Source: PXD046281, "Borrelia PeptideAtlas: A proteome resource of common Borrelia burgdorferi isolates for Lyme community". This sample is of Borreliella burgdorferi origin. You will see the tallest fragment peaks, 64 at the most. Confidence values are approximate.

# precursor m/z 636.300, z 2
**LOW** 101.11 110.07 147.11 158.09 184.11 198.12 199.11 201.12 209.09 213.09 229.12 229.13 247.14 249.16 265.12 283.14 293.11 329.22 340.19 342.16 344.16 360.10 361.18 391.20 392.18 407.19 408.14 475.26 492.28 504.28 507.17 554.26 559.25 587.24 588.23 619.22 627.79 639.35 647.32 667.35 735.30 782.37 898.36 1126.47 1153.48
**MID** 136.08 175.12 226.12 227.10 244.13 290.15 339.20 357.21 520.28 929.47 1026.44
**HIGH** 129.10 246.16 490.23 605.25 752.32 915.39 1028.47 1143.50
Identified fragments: 175.12 y1 +R, 246.16 y2 +A, 361.18 y3 +D, 490.23 y4 +E, 605.25 y5 +N(deam), 752.32 y6 +F, 915.39 y7 +Y, 1028.47 y8 +I, 1143.50 y9 +D, 244.13 b2 +KD, 357.21 b3 +I, 520.28 b4 +Y, 667.35 b5 +F, 782.37 b6 +N(deam), 1026.44 b8 +ED, 158.09 y1-NH3, 229.13 y2-NH3, 344.16 y3-NH3, 587.24 y5-H2O, 588.23 y5-NH3, 735.30 y6-NH3, 898.36 y7-NH3, 1126.47 y9-NH3, 226.12 b2-H2O, 227.10 b2-NH3, 339.20 b3-H2O, 340.19 b3-NH3, 101.11 a1, 329.22 a3, 492.28 a4, 639.35 a5, 627.79 p-NH3 2+, 201.12 internal DI-CO, 229.12 internal DI, 360.10 internal N(deam)ED, 392.18 internal DIY, 507.17 internal FN(deam)ED, 136.08 imm Y
Potential peptides:
1. KDIYFN(deam)EDAR - 99%
Modifications: deamidation on N6
Calculated mass: 1270.5830 Da
Explained intensity: 82%
Backbone bonds with an ion: 9 of 9
Precursor neutral mass: 1270.585 Da
Order not fixed by the main ion series: none